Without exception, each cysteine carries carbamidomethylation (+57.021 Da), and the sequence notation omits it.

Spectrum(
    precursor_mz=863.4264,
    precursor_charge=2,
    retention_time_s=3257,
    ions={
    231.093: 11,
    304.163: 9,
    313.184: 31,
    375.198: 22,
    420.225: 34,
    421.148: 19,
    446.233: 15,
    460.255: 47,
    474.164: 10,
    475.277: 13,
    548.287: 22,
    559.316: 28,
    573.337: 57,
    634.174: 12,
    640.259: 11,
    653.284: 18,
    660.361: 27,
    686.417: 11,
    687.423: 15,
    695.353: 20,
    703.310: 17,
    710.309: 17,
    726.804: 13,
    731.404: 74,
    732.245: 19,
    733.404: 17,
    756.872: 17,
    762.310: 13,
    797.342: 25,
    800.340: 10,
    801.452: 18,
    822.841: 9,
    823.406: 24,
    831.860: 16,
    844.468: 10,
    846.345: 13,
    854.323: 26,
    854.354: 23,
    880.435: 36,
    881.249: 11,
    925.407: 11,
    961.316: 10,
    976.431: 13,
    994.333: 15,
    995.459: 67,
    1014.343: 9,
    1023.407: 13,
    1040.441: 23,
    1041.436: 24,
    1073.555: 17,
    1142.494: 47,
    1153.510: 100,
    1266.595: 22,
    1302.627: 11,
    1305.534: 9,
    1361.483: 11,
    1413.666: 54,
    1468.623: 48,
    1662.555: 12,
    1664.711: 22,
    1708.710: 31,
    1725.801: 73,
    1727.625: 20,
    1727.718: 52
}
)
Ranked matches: {"NVVFIIDQSGSM[Oxidation]SGQK": "99%"}
Matched intensity: 33%
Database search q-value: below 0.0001
Measured neutral mass: 1724.838 Da
Explained peaks:
b3 313.184
b4 460.255
b5 573.337
y6 653.284
b6 686.417
y7 710.309
y14++ 756.872
y8 797.342
b7 801.452
y9 925.407
y10-CH4SO 976.431
y10-NH3 1023.407
y10 1040.441
y10 iso1 1041.436
b10 1073.555
y11 1153.510
y12 1266.595
y13 1413.666
Probable second peptide in the scan: EEYYM[Oxidation]DGGAFQCLK [z=2] - y3 420.225, y4 548.287, y5 695.353, y7 823.406, y8 880.435, b8 961.316, y9 995.459, y10 1142.494, y12 1468.623

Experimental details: The proteins had been digested by trypsin. Mass spectrometer used: timsTOF Pro.